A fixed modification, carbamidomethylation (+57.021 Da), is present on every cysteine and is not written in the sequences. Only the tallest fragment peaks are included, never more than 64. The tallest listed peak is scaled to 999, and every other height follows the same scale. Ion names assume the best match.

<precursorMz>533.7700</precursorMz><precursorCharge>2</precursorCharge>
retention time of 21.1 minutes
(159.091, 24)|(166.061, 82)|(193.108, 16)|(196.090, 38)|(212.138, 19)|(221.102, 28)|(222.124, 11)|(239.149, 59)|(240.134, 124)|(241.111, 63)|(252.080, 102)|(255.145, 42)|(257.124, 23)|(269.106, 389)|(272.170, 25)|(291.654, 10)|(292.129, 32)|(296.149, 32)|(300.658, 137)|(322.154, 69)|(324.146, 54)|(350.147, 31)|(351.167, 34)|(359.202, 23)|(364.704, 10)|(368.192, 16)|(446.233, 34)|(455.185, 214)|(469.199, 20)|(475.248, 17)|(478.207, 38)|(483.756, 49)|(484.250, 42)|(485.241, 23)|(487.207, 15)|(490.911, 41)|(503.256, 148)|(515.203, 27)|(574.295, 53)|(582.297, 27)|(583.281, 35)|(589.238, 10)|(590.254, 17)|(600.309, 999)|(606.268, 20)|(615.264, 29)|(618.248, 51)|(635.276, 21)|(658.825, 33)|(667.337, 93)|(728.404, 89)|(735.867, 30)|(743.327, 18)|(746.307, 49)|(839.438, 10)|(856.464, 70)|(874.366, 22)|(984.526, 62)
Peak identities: 272.170: y2 +PR; 359.202: y3 +S; 446.233: y4 +S; 503.256: y5 +G; 600.309: y6 +P; 300.658: y6²⁺; 255.145: y2-NH3; 485.241: y5-H2O; 582.297: y6-H2O; 583.281: y6-NH3; 291.654: y6-H2O²⁺
Hits:
  (ac)-APQQPGSSPR	near certain, 99%
Formula: C44H71N15O16
Precursor mass error: +4.8 ppm
Explained intensity: 39%
Cleavages seen: 5 of 9
Protein match: Nuclear receptor corepressor 2 (NCOR2, Q9Y618)
Organism: Homo sapiens
Neutral mass: 1065.525 Da

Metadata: Species of origin: Homo sapiens. The study examines how the apoptosis signal-regulating kinase (ASK1, ASK2, ASK3) signalosome assembles and what its stoichiometry is in human cells under stress from the lipid electrophile 4-hydroxynonenal (HNE). Tagged and endogenous ASK proteins were immunoprecipitated from cells treated with HNE or ethanol vehicle, with control pull-downs and ASK1 siRNA knockdown, then analysed by targeted mass spectrometry with calibration curves. Complexes were also separated by size exclusion chromatography. Recorded for this sample: method: parallel reaction monitoring; tag: TAP. Fragmentation | HCD.